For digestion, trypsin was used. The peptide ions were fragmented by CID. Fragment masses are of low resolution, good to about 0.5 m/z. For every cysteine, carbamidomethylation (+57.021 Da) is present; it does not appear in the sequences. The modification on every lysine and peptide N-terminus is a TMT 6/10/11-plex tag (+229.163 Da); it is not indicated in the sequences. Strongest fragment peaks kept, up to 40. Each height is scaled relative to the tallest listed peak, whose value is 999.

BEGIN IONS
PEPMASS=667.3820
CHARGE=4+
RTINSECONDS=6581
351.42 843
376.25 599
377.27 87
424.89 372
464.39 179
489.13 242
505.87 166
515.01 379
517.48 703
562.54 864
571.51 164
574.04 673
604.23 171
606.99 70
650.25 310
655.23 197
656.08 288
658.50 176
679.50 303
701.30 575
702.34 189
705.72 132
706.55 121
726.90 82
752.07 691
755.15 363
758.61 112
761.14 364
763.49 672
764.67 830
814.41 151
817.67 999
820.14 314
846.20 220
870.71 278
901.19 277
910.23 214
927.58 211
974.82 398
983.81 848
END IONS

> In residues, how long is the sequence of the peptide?
20 residues long.

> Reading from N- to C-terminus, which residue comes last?
The residue is lysine (K).

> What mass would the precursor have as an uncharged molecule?
The m/z less the proton mass (1.00728), all multiplied by 4, is 2665.499 Da.

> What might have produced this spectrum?
LVDGSLLTLDTYLGQFPDIK (0.99)

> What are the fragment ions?
y1+ +K: 376.25
y2+ +I: 489.13
y3+ +D: 604.23
y5++ +FP: 424.89
y7++ +GQ: 517.48
y8++ +L: 574.04
y9++ +Y: 655.23
y10++ +T: 705.72
y11++ +D: 763.49
y12++ +L: 820.14
y13++ +T: 870.71
b6+: 814.41
b7++ +L: 464.39
b9++ +TL: 571.51
b11++ +DT: 679.50
b12++ +Y: 761.14
b13++ +L: 817.67
b14++ +G: 846.20
b15++ +Q: 910.23
b12-H2O++: 752.07
b15-H2O++: 901.19
y4+ or b5+: 701.30
y15++ or b16++: 983.81
y1+ isotope: 377.27

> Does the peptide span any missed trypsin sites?
No missed cleavages.

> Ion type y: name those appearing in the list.
y1, y2, y3, y5, y7, y8, y9, y10, y11, y12 and y13.

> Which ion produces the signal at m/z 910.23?
m/z 910.23 = b15++; the first 15 residues (LVDGSLLTLDTYLGQ), charge 2+.